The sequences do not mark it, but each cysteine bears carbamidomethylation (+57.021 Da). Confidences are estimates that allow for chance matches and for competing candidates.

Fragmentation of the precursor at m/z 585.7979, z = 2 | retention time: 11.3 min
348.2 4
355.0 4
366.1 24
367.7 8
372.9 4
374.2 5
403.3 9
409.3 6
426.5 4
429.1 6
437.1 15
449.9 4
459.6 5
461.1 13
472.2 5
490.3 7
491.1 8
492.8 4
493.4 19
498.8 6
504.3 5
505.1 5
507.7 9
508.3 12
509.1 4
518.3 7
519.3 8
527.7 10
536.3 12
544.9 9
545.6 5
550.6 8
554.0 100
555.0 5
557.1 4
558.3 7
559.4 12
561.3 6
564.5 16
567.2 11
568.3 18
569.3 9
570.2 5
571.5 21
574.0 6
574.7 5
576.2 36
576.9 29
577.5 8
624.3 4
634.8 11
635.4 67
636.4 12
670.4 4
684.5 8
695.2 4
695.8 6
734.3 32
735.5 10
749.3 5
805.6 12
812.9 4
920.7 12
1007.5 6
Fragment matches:
493.4: y4
564.5: y5
635.4: y6
734.3: y7
805.6: y8
403.3: y8(2+)
920.7: y9
461.1: y9(2+)
366.1: b3
437.1: b4
536.3: b5
749.3: b8
348.2: b3-H2O
518.3: b5-H2O
409.3: a4
508.3: a5
636.4: y6 M+1
735.5: y7 M+1
First choice: YSDAVAAAM(ox)KK
Confidence in the match: confident
Other possibilities: none found
PTMs: oxidation on M9
Molecular formula: C50H83N13O17S
Calculated monoisotopic mass: 1169.5751 Da
Matched intensity: 39%
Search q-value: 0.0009
Neutral mass: 1169.581 Da

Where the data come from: Sample details: organism: Thraustochytrium sp; strain: ATCC 26185; material: cells; treatment: NaCl 0 g/L. The protease used was trypsin. Note that fragmentation was by CID. MS2 resolution: low (0.5 m/z tolerance).